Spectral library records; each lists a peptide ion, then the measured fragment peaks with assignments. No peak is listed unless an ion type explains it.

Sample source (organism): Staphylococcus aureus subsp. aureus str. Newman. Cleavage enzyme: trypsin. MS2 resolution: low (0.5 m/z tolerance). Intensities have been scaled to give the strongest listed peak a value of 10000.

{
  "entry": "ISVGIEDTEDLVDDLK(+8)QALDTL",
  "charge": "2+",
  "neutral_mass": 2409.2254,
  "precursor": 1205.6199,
  "masses": [642.5,660.6,714.6,778.6,796.5,891.6,909.8,944.7,1006.8,1024.7,1041.8,1059.7,1089.6,1139.6,1140.3,1154.7,1172.7,1238.9,1253.9,1271.8,1352.0,1387.0,1448.9,1467.0,1483.8,1501.8,1596.0,1597.1,1614.9,1697.1,1751.0,1812.0,1923.1,1932.2,1941.1],
  "heights": [797,729,905,2208,1614,1829,1947,1631,1340,1663,1500,1969,7339,10000,3152,1836,1176,3577,1013,2334,2932,3169,991,3884,1101,1261,931,1150,2419,3684,2140,1086,1332,516,1833],
  "label": ["y6-H2O","y6","b7","y7-H2O","y7","y8-H2O","y8","b9","y9-H2O","y9","b10-H2O","b10","b20++","y10","b21++ or y21-H2O++","b11-H2O","b11","y11","b12-H2O","b12","y12","b13","y13-H2O","y13","b14-H2O","b14","y14","y14 13C","b15","y15","b16","y16","y17-H2O","b18-H2O","y17"]
}
Conf.: near certain